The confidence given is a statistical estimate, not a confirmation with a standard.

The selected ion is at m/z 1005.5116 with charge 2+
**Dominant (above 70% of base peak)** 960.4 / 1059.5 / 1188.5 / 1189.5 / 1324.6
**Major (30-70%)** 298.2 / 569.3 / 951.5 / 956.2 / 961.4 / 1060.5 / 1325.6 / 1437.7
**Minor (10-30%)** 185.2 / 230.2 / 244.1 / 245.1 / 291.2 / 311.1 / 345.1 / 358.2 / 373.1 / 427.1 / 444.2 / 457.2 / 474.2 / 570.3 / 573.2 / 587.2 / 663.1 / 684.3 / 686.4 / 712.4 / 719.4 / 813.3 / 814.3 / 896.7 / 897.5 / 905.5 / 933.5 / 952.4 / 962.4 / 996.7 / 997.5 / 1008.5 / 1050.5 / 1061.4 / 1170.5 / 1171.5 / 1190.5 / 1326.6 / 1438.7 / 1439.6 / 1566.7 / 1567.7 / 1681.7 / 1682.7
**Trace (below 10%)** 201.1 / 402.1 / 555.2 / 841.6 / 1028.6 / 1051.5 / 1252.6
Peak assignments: 185.2 (y1), 298.2 (y2), 569.3 (y5), 684.3 (y6), 813.3 (y7), 960.4 (y8), 1059.5 (y9), 1188.5 (y10), 1324.6 (y11), 663.1 (y11 2+), 1437.7 (y12), 719.4 (y12 2+), 1681.7 (y14), 841.6 (y14 2+), 905.5 (y15 2+), 956.2 (y16 2+), 201.1 (b2), 444.2 (b4), 573.2 (b5), 686.4 (b6), 951.5 (b8), 1050.5 (b9), 1326.6 (b11), 311.1 (b3-H2O), 555.2 (b5-H2O), 933.5 (b8-H2O), 427.1 (b4-NH3 or y3), 1566.7 (b14-NH3 or y13), 996.7 (parent-H2O 2+), 570.3 (y5 isotope), 814.3 (y7 isotope), 952.4 (b8 isotope), 961.4 (y8 isotope), 1051.5 (b9 isotope), 1060.5 (y9 isotope), 1189.5 (y10 isotope), 1325.6 (y11 isotope), 1438.7 (y12 isotope), 1682.7 (y14 isotope)
Rank 1: VTQDELK(+8.01)EVFEDAAEIR(+10.01)
Probability correct: 0.99
Other contenders: none in contention
Modifications: a heavy SILAC label on K7 and a heavy SILAC label on R17 | Molecular formula: C74[13C]12H138N16[15N]6O32 | Theoretical neutral mass: 2009.0072 Da | Mass error: +0.7 ppm | Share of listed intensity explained: 78% | Bond coverage: 14 of 16 | Organism: Homo sapiens | Precursor neutral mass: 2009.009 Da | Order taken from the database: A13-E15

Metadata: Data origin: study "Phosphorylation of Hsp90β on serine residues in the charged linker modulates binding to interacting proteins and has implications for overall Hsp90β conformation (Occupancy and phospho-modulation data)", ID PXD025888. The sample material stems from Homo sapiens. Spectrometer: Orbitrap Fusion. Expect fragment mass errors of up to 0.5 m/z.